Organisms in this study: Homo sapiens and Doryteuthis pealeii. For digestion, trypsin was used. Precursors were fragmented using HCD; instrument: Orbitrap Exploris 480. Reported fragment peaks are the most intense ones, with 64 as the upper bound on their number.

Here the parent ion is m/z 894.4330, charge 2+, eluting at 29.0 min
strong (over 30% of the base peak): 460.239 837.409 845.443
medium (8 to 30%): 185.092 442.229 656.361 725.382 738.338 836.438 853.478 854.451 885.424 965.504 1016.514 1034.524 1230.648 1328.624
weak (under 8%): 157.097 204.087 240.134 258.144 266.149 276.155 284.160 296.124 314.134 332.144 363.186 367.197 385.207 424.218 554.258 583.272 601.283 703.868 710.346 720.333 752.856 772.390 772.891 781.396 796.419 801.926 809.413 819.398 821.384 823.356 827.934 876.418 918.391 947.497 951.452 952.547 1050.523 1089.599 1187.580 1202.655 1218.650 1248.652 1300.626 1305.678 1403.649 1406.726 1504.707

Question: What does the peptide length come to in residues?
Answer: Its length is 16 residues.

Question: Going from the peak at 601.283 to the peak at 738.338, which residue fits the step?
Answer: The spacing comes out at 137.055. That corresponds to histidine (H), residue mass 137.059.

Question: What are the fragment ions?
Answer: 276.155 y2; 363.186 y3; 460.239 y4; 656.361 y6; 823.356 y7; 951.452 y8; 1050.523 y9; 1187.580 y10; 1403.649 y12; 1504.707 y13; 752.856 y13^2; 185.092 b2; 284.160 b3; 385.207 b4; 601.283 b6; 738.338 b7; 837.409 b8; 965.504 b9; 1328.624 b12; 821.384 b15^2; 258.144 y2-H2O; 442.229 y4-H2O; 725.382 y7-H3PO4; 853.478 y8-H3PO4; 952.547 y9-H3PO4; 1089.599 y10-H3PO4; 1218.650 y11-H3PO4; 1305.678 y12-H3PO4; 1406.726 y13-H3PO4; 703.868 y13-H3PO4^2; 801.926 y15-H3PO4^2; 266.149 b3-H2O; 367.197 b4-H2O; 583.272 b6-H2O; 720.333 b7-H2O; 819.398 b8-H2O; 947.497 b9-H2O; 1034.524 b10-H3PO4; 1230.648 b12-H3PO4; 772.390 b15-H3PO4^2; 157.097 a2; 710.346 a7; 809.413 a8; 1300.626 a12; 845.443 precursor-H3PO4^2; 885.424 precursor-H2O^2; 296.124 int. PSE-H2O; 314.134 int. PSE; 772.891 b15-H3PO4^2 isotope

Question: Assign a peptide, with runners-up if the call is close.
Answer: SPVTSEHVKS(ph)PVPSEK
Assignment confidence: 99%

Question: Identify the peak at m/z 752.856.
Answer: m/z 752.856 is assigned as y13^2, that is, the last 13 residues (TSEHVKSPVPSEK), charge 2+.

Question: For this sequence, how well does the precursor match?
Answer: The mass error is +0.7 ppm, as the calculated m/z is 894.4324.

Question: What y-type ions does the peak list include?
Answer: y2, y3, y4, y6, y7, y8, y9, y10, y12 and y13.